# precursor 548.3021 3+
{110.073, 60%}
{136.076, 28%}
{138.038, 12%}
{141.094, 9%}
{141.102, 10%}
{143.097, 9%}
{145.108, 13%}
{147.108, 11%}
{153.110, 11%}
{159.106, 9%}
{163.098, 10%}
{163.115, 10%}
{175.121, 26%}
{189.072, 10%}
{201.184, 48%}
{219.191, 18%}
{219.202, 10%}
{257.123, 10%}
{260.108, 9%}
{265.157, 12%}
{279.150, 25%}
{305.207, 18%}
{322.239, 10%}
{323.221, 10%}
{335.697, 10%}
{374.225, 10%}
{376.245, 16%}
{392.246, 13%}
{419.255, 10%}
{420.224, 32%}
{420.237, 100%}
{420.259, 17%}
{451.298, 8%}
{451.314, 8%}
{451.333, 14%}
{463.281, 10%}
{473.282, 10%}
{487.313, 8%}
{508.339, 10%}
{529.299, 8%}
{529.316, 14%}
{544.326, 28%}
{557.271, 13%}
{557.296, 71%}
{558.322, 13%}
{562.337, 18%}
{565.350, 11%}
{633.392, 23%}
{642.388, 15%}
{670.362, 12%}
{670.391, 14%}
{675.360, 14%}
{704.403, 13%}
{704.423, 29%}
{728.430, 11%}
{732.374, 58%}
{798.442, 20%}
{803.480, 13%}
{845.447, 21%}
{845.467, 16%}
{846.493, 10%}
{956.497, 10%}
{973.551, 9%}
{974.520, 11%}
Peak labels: y1+ +R (175.121); y4+ +ANL (473.282); y5+ +A (544.326); y6+ +M (675.360); y7+ +G (732.374); y8+ +I (845.467); b1+ +(itraq8)-D (420.237); b2+ +H (557.296); b2++ (279.150); b3+ +I (670.391); b3++ (335.697); b4+ +Q (798.442); y9-NH3+ (956.497); a1+ (392.246); a2+ (529.299); a3+ (642.388); int(AAN) (257.123); int(GMA) (260.108); imm(H) (110.073)
What it could be:
  (itraq8)-DHIQIGMAANLR (prob. 0.99)
Error: -5.0 ppm
Matched intensity: 45%
Bonds covered: 9 of 11
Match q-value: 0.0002
Precursor neutral mass: 1641.884 Da
Residues the ladder does not order: A9-L11

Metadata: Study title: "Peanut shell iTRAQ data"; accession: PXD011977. The sample was taken from Arachis hypogaea. Experimental condition: run type: fraction series; material: shell; extract: high-pH reversed-phase peptide fraction; itraq channels: mixed treatment conditions. Proteins were proteolysed with trypsin. Recorded on TripleTOF 5600.